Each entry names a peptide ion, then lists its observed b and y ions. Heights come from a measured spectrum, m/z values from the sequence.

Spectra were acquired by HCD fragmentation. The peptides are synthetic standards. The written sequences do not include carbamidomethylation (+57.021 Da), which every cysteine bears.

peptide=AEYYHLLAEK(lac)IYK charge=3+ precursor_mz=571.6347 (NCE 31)
147.113,992 y1
201.087,1000 b2
310.176,493 y2
332.640,23 b5++
364.150,174 b3
389.182,68 b6++
445.724,45 b7++
468.774,25 y7++
593.845,215 y9++
623.376,131 y4
645.822,31 b10++
675.377,131 y10++
752.419,140 y5
756.909,194 y11++
821.430,174 y12++
823.456,439 y6
936.540,403 y7
1049.624,197 y8
1090.520,49 b9
1186.683,125 y9

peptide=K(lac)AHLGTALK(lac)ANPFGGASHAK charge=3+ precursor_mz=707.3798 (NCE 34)
147.113,119 y1
218.150,55 y2
272.160,65 b2
355.209,65 y3
376.208,34 b7++
387.698,29 y8++
409.219,136 b3
436.225,314 y9++
442.241,81 y4
513.278,26 y5
522.303,130 b4
532.809,108 b9++
568.327,35 b10++
570.299,73 y6
579.325,40 b5
627.321,507 y7
680.373,47 b6
751.410,325 b7
774.389,274 y8
856.460,28 y17++
864.494,604 b8
871.442,1000 y9
985.485,193 y10
987.513,36 b19++
1056.522,174 y11
1064.610,217 b9
1135.647,153 b10
1249.690,186 b11
1256.638,34 y12

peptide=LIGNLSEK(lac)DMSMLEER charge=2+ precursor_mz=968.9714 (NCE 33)
175.119,349 y1
227.175,189 b2
284.197,58 b3
304.162,221 y2
398.240,131 b4
433.204,148 y3
511.324,65 b5
546.288,140 y4
677.329,74 y5
764.361,245 y6
895.401,367 y7
1010.428,453 y8
1210.544,448 y9
1339.587,289 y10
1426.619,1000 y11
1539.703,242 y12
1653.746,29 y13
1710.767,299 y14

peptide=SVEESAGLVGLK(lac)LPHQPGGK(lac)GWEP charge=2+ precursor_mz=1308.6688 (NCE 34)
187.108,369 b2
316.150,414 b3
445.193,242 b4
899.426,933 y8
1261.596,1000 y11

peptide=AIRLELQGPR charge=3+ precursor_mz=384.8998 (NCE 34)
136.589,48 y2++
165.100,27 y3++
171.118,19 b3++
175.119,503 y1
185.128,104 b2
272.172,143 y2
292.182,15 b5++
329.193,817 y3
341.230,280 b3
454.314,131 b4
457.252,461 y4
484.785,145 y8++
541.327,91 y9++
570.336,97 y5
583.356,1000 b5
696.440,144 b6
699.378,26 y6
812.462,41 y7

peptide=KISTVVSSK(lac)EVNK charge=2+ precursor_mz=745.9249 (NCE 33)
147.113,115 y1
242.186,171 b2
261.156,355 y2
329.218,156 b3
360.224,227 y3
489.267,132 y4
529.334,221 b5
531.295,82 y9++
628.403,182 b6
715.435,88 b7
776.415,208 y6
863.447,609 y7
962.515,899 y8
1002.583,80 b9
1061.584,307 y9
1131.626,109 b10
1162.631,171 y10
1249.663,1000 y11
1344.737,108 b12
1362.747,234 y12

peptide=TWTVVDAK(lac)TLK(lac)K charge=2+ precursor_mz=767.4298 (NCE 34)
147.113,166 y1
288.134,973 b2
347.229,479 y2
389.182,318 b3
460.313,223 y3
487.253,29 b8++
488.250,76 b4
561.361,429 y4
761.477,286 y5
832.514,396 y6
947.541,815 y7
1046.609,1000 y8
1145.678,427 y9
1246.725,935 y10

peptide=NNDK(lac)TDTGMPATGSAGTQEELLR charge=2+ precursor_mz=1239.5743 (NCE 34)
175.119,121 y1
229.093,96 b2
288.203,52 y2
344.120,106 b3
401.287,67 y3
530.330,84 y4
544.236,76 b4
645.284,25 b5
659.372,37 y5
715.368,19 y14++
787.431,26 y6
888.479,23 y7
918.380,41 b8
945.500,118 y8
1016.537,56 y9
1103.569,61 y10
1160.591,190 y11
1261.638,146 y12
1332.675,43 y13
1429.728,1000 y14
1560.769,49 y15
1617.790,155 y16
1718.838,80 y17
1833.865,48 y18
1934.912,33 y19

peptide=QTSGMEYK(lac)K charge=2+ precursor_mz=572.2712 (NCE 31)
147.113,970 y1
230.114,815 b2
347.229,805 y2
385.691,63 y5++
414.202,96 y6++
457.718,101 y7++
505.208,33 b5
508.242,22 y8++
510.292,708 y3
639.335,1000 y4
770.375,262 y5
827.397,379 y6
914.429,894 y7
997.430,33 b8
1015.477,119 y8

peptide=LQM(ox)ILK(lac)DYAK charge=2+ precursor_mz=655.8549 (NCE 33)
147.113,612 y1
218.150,201 y2
242.150,941 b2
381.213,444 y3
389.185,429 b3
405.224,50 y6++
496.240,483 y4
502.269,98 b4
535.284,40 y8++
599.313,31 y9++
615.353,35 b5
696.356,783 y5
809.440,1000 y6
922.524,833 y7
1069.560,771 y8

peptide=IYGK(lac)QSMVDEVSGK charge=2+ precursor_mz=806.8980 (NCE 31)
147.113,1000 y1
204.134,342 y2
277.155,473 b2
291.166,585 y3
334.176,181 b3
390.235,236 y4
476.226,156 y9++
519.277,328 y5
534.292,406 b4
634.304,716 y6
640.314,36 y11++
705.334,97 b12++
733.373,135 y7
750.356,396 y13++
864.413,474 y8
880.423,174 b7
951.445,619 y9
1079.504,560 y10
1094.519,52 b9
1336.641,914 y12
1499.705,74 y13

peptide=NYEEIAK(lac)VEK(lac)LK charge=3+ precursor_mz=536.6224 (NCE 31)
147.113,695 y1
260.197,254 y2
278.114,221 b2
295.181,18 y4++
344.716,36 y5++
407.156,142 b3
444.774,128 y6++
460.313,354 y3
480.292,496 y7++
510.256,34 b8++
574.777,8 b9++
589.356,925 y4
649.283,165 b5
688.424,1000 y5
720.320,136 b6
747.409,14 y11++
888.540,246 y6
920.436,36 b7
959.577,300 y7
1072.661,30 y8